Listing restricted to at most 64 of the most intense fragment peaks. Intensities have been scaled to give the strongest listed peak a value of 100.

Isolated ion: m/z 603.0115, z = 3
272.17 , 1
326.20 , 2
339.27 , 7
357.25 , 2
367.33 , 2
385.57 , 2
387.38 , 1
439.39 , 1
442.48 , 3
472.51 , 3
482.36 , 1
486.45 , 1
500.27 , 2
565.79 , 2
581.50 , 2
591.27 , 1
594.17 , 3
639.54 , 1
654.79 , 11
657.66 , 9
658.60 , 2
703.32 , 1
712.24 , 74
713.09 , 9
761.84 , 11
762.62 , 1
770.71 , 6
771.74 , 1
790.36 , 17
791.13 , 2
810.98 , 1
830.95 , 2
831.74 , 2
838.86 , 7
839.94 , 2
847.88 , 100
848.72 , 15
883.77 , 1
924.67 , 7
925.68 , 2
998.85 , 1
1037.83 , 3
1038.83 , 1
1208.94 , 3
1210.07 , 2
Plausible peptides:
  IN(+0.98)GVDVPLDIIGKPLDK 50%
Observed mass: 1806.013 Da
Peak identities:
442.48,y8++
472.51,y4
565.79,y16+++
654.79,y12++
657.66,y6
658.60,y6 M+1
712.24,y13++
761.84,y14++
770.71,y7
771.74,y7 M+1
790.36,y15++
838.86,y16-H2O++
847.88,y16++
883.77,y8
924.67,b9
925.68,b9 M+1
1037.83,b10
1038.83,b10 M+1
1208.94,y11
1210.07,y11 M+1

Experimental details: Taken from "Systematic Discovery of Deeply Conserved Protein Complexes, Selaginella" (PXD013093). The biological source of the sample is Selaginella moellendorffii. Recorded for this sample: run type: fraction series; material: green tissue; extract: native protein extract, size exclusion chromatography; fraction: SEC fraction 20. The protease here was trypsin. The data come from Orbitrap Fusion Lumos. The fragment scans are low resolution (about ±0.5 m/z).